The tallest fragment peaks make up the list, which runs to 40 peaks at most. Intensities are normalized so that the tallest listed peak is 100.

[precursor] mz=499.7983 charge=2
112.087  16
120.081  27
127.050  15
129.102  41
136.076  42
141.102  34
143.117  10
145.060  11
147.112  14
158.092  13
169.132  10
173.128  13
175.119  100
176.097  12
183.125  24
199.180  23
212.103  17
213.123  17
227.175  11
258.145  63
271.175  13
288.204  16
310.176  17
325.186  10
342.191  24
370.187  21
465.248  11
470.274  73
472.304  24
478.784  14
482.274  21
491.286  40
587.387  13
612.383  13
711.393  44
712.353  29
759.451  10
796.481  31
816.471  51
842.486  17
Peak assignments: 175.12 [y1+ +R] | 288.20 [y2+ +I] | 612.38 [y5+ +IPN] | 759.45 [y6+ +F] | 816.47 [y7+ +G] | 183.13 [b1+ +(+26.02)-R] | 711.39 [b6+] | 158.09 [y1-NH3+] | 271.18 [y2-NH3+] | 482.27 [y4-NH3+] | 370.19 [b3-NH3+] | 491.29 [p-NH3++] | 325.19 [internal IPN] | 112.09 [Imm-R-NH3] | 120.08 [Imm-F]
Top hit: (+26.02)-RGFIPNIR (strong)
Calculated mass: 997.5821 Da | Intensity explained: 42% | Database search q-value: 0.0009 | Order not fixed by the main ion series: I4-N6

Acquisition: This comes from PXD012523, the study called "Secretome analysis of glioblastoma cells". The biological material was derived from Homo sapiens. Recorded for this sample: strain: LN308 glioblastoma cell line; material: conditioned medium (secretome); medium: serum-free DMEM; extract: ethanol-precipitated proteins, tryptic digest. Proteolysis was carried out with trypsin. Instrument and fragmentation method: Q Exactive, HCD.